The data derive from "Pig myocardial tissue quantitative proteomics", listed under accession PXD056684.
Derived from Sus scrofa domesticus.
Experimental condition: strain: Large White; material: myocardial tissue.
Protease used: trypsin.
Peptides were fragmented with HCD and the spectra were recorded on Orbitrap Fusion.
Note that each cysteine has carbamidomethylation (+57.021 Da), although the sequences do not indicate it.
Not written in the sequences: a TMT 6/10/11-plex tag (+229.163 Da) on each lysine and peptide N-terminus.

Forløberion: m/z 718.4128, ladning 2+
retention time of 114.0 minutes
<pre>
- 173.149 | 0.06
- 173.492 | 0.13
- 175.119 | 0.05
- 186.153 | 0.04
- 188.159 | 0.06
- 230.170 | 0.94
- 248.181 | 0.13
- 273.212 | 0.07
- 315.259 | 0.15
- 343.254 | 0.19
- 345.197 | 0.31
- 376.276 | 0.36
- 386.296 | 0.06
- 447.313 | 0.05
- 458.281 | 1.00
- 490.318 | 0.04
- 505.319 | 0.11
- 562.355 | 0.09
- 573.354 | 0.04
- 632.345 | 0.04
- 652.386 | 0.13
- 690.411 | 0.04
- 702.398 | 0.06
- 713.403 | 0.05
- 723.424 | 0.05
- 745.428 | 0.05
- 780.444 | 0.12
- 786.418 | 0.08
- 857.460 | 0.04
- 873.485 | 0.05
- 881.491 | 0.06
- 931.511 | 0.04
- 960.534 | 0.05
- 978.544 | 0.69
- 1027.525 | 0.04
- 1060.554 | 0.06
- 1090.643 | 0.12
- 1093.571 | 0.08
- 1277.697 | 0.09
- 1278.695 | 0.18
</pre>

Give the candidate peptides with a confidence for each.
LDPTGAFEK
Estimated probability: 99%

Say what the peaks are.
376.276: y1, 505.319: y2, 652.386: y3, 723.424: y4, 780.444: y5, 881.491: y6, 978.544: y7, 1093.571: y8, 343.254: b1, 458.281: b2, 713.403: b5, 931.511: b7, 1060.554: b8, 960.534: y7-H2O, 315.259: a1, 230.170: intact tag

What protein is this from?
2,4-dienoyl-CoA reductase [(3E)-enoyl-CoA-producing], mitochondrial (DECR1, A0A4X1UDE2), residues 276 to 284 (other genes whose proteins hold it: 1).